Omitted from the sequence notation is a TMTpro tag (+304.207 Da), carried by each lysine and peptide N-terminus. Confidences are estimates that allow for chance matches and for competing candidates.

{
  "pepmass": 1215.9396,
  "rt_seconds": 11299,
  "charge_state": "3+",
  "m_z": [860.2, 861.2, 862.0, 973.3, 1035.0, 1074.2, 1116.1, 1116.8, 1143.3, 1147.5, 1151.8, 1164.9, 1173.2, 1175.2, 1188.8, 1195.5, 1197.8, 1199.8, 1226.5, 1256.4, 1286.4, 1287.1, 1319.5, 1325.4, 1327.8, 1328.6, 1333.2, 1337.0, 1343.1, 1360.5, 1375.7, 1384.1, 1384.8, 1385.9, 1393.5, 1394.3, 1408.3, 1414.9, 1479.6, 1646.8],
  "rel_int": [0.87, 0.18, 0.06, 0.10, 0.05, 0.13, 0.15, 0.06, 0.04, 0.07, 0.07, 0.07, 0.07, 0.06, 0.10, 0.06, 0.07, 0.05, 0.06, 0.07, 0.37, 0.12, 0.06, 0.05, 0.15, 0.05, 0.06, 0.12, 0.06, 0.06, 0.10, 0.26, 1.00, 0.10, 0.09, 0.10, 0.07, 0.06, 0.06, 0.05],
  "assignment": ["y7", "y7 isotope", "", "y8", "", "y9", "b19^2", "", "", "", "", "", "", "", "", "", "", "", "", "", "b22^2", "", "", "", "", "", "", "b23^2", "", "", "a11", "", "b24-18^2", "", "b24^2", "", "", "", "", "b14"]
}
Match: INSSPNVNTTASGVEDLNIIQ[+0.9840]VTIPDDDNER
Reliability: 0.35
Close rivals: INSSPNVNTTASGVEDLN[+0.9840]IIQVTIPDDDNER (prob. 0.05); anything else (prob. 0.60)
The doubt is over which residue is modified.

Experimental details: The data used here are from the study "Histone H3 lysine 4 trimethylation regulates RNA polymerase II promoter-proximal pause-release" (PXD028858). The origin of the sample is Mus musculus. Sample details: strain: E14 embryonic stem cells, DPY30-mAID; material: cells; extract: immunoprecipitate; mixed conditions: vehicle (DMSO) 0 h and auxin 8 h; anti-RNA polymerase II and IgG control pull-downs. Protease for the digest: trypsin. Data were collected with CID fragmentation on Orbitrap Fusion Lumos. Low-resolution MS/MS; allow 0.5 m/z on fragment masses.